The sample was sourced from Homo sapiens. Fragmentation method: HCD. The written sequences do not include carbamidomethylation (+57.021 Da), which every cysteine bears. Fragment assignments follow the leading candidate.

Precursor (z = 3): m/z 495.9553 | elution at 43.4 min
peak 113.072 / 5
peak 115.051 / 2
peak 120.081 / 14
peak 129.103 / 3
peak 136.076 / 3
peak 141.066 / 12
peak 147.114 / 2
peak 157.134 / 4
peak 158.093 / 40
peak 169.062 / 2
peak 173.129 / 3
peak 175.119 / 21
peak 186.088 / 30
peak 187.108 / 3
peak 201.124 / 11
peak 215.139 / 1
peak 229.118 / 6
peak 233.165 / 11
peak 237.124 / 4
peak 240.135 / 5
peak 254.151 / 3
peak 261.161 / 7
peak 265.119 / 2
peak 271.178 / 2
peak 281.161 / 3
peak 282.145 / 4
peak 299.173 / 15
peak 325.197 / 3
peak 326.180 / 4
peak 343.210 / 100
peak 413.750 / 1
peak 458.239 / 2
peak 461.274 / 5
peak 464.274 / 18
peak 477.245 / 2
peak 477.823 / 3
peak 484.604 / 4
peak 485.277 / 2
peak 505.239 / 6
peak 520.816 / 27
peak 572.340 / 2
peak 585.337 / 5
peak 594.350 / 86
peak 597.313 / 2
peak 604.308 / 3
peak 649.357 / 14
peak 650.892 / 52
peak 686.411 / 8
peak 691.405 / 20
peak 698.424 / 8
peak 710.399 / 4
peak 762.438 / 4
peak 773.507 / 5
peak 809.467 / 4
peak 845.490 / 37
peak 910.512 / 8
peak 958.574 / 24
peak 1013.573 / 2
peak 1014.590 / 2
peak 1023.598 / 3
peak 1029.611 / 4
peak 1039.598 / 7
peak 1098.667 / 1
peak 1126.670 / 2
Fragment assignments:
y1 +R 175.119
y3 +PA 343.210
y4 +D 458.239
y7++ +VLR 413.750
y8++ +T 464.274
y9++ +I 520.816
y10++ +F 594.350
y11++ +I 650.892
y12++ +A 686.411
b2 +NA 186.088
b3 +I 299.173
y3-H2O 325.197
y3-NH3 326.180
y5-NH3 597.313
y6-NH3 710.399
y7-NH3 809.467
y8-NH3 910.512
y9-NH3 1023.598
b2-NH3 169.062
b3-H2O 281.161
b3-NH3 282.145
a2 158.093
a3 271.178
int. TV-CO 173.129
int. TV 201.124
int. IT 215.139
int. IF-CO 233.165
int. IF 261.161
int. FITV 461.274
imm F 120.081
Assignment: NAIFITVLRDPAR
Posterior probability: 0.99
PTMs: none; Molecular formula: C67H112N20O18; Backbone bonds with an ion: 9 of 12; Protein match: Galactosylceramide sulfotransferase (GAL3ST1, Q99999)